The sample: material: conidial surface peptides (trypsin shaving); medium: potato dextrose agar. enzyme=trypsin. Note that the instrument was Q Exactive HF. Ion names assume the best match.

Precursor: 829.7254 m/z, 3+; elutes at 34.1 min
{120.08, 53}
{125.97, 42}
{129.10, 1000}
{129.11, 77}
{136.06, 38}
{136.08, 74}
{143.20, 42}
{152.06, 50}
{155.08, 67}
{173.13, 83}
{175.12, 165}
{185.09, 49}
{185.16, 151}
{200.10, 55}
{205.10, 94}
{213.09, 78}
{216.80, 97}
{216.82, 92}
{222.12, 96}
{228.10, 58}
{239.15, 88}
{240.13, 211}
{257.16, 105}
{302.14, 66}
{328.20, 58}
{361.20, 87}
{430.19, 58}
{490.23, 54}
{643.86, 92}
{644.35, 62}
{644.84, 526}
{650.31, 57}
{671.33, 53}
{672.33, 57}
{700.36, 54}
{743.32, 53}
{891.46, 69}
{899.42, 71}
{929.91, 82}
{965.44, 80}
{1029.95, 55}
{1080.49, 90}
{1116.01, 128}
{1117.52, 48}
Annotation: 175.12 [y1] | 672.33 [y11^2] | 929.91 [y16^2] | 965.44 [y17^2] | 1029.95 [y18^2] | 1080.49 [y19^2] | 1116.01 [y20^2] | 257.16 [b2] | 328.20 [b3] | 700.36 [b7] | 671.33 [y5-NH3] | 899.42 [y7-NH3] | 239.15 [b2-H2O] | 240.13 [b2-NH3] | 120.08 [b2-H2O^2] | 302.14 [internal ATE] | 430.19 [internal QATE] | 129.11 [R immonium]
Sequence: KQATEAAEGEEEANLEVENRNR 90%
Formula: C99H163N33O42
Calculated monoisotopic mass: 2486.1633 Da
Matched intensity: 33%
Neutral mass: 2486.154 Da
Order not fixed by the main ion series: K1-Q2, E8-E11, E12-N21